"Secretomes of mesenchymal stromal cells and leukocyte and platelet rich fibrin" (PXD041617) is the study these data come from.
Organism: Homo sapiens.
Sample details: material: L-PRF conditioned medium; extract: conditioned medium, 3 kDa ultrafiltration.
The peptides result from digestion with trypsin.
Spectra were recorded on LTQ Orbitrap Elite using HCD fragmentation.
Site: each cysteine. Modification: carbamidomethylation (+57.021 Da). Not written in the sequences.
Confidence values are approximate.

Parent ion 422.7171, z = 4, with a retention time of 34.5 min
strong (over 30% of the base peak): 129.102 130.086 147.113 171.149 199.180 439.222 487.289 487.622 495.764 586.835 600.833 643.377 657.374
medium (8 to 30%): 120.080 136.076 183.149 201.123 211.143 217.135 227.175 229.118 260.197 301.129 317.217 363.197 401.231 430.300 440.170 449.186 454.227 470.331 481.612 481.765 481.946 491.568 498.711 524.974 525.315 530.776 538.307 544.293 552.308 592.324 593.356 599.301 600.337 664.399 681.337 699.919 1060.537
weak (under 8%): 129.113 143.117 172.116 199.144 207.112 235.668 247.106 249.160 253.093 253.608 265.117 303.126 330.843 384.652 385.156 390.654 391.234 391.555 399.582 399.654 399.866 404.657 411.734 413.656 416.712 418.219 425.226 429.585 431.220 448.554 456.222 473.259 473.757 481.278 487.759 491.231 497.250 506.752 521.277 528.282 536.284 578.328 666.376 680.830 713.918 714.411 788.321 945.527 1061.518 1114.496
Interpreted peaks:
147.113: y1 +K
260.197: y2 +L
317.217: y3 +G
430.300: y4 +I
593.356: y5 +Y
664.399: y6 +A
401.231: y7(2+) +H
945.527: y9 +GS
473.259: y9(2+)
1060.537: y10 +D
530.776: y10(2+)
599.301: y11(2+) +H
399.866: y11(3+)
680.830: y12(2+) +Y
454.227: y12(3+)
497.250: y13(3+) +E
199.144: b2 +VV
129.102: y1-H2O
130.086: y1-NH3
171.149: a2
418.219: p-H2O(4+)
136.076: Imm-Y
473.757: y9(2+) M+1
681.337: y12(2+) M+1
Assignment: VVEYHDGSHAYIGLK (prob. 99%)
PTMs: none
Molecular formula: C77H114N20O23
Explained intensity: 31%
Source protein: von Willebrand factor (VWF, P04275)
Position in protein: 1318-1332
Organism: Homo sapiens